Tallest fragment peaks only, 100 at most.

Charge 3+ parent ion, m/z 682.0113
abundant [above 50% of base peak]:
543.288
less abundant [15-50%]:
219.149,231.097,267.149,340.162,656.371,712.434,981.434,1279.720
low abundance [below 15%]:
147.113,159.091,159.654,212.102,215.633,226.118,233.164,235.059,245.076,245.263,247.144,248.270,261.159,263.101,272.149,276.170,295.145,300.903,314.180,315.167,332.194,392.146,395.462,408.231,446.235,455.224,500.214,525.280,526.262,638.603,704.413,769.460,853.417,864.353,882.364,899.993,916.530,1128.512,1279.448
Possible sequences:
1) MDYKGDATVFFILPNQGK, probability 0.99
Elemental formula: C94H142N22O27S | Theoretical neutral mass: 2043.0135 Da | Mass error: -0.7 ppm | Intensity explained: 68% | Bonds covered: 9 of 17 | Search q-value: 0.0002 | From protein: Kallistatin (SERPINA4, P29622) | Location: 268-285 | Neutral mass: 2043.012 Da
What each peak is: {"147.113": "y1", "212.102": "int(PN)", "219.149": "int(VF-CO)", "233.164": "int(FI-CO)", "247.144": "int(VF)", "261.159": "int(FI)", "267.149": "int(FF-CO)", "272.149": "y5(2+)", "295.145": "int(FF)", "314.180": "y3-H2O", "315.167": "y3-NH3", "332.194": "y3", "340.162": "int(PNQ)", "408.231": "int(FFI)", "446.235": "y4", "526.262": "y5-NH3", "543.288": "y5", "656.371": "y6", "769.460": "y7", "864.353": "b8-H2O", "882.364": "b8", "916.530": "y8", "981.434": "b9", "1128.512": "b10"}

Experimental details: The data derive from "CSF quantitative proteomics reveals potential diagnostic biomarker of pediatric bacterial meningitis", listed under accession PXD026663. The sample derives from Homo sapiens. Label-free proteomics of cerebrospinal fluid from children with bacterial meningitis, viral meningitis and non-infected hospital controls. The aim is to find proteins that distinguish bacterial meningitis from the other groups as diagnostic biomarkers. CSF 50 ul, RapigestSF denaturation, DTT reduction, IAM alkylation, overnight trypsin digestion, desalting; nanoLC (EASY-nLC 1000) Q Exactive Plus, 120 min gradient, DDA HCD. Experimental condition: material: cerebrospinal fluid. Protein cleavage by trypsin. The software merged each recognised isotope cluster into one peak at charge 1.